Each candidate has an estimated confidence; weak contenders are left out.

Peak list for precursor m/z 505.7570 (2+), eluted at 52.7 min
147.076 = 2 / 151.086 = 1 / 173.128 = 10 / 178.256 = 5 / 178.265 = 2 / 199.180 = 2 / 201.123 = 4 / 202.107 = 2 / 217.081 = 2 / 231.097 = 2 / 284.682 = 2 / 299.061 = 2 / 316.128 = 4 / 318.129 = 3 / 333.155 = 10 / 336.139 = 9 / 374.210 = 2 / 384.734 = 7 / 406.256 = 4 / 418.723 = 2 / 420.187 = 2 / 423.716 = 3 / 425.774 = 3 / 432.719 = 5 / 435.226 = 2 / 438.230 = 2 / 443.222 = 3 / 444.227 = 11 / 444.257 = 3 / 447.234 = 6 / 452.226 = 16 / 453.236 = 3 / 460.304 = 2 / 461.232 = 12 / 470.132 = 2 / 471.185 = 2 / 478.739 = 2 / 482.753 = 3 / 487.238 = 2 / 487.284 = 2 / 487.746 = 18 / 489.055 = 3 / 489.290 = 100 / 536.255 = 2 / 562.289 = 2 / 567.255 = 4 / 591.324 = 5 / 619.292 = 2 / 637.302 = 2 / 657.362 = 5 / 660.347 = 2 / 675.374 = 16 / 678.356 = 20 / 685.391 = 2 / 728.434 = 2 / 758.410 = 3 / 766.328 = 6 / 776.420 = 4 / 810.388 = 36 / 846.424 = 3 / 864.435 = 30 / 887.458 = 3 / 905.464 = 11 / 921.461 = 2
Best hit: SLSRFSWGA (confidence 0.99)
PTMs: none
Molecular formula: C46H67N13O13
Calculated monoisotopic mass: 1009.4981 Da
Bonds covered: 6 of 8
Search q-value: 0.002
Organism: Homo sapiens
Observed mass: 1009.499 Da
Residues the ladder does not order: S1-L2, S3-R4
Matched peaks: [(810.388, "y7"), (864.435, "b7"), (678.356, "b6"), (452.226, "b8-H2O(2+)"), (461.232, "b8(2+)"), (905.464, "y8-H2O"), (333.155, "y3"), (173.128, "a2"), (591.324, "b5"), (432.719, "b7(2+)"), (201.123, "b2"), (567.255, "y5"), (444.257, "b4"), (453.236, "y8-H2O(2+)"), (423.716, "b7-H2O(2+)"), (846.424, "b7-H2O"), (921.461, "b8"), (660.347, "b6-H2O"), (420.187, "y4"), (147.076, "y2")]
Probable second peptide in the scan: LLM[Oxidation]TSLTES (2+, m/z 505.76): y3 336.139, b3 374.210, y5 536.255, b5 562.289, y6 637.302, b6 675.374, b7 776.420

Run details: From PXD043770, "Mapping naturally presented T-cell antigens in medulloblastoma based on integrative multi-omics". Source organism: Homo sapiens. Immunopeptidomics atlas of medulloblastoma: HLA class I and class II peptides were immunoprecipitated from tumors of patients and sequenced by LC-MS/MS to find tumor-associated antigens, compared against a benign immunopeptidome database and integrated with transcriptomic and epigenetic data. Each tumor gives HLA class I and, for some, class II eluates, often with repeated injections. Sample conditions: material: brain tumor tissue; clinical group: medulloblastoma; extract: HLA class I immunoprecipitation (W6/32). The peptides under study were measured in the absence of a protease digestion step. Instrument: Orbitrap Fusion Lumos (fragmentation by CID).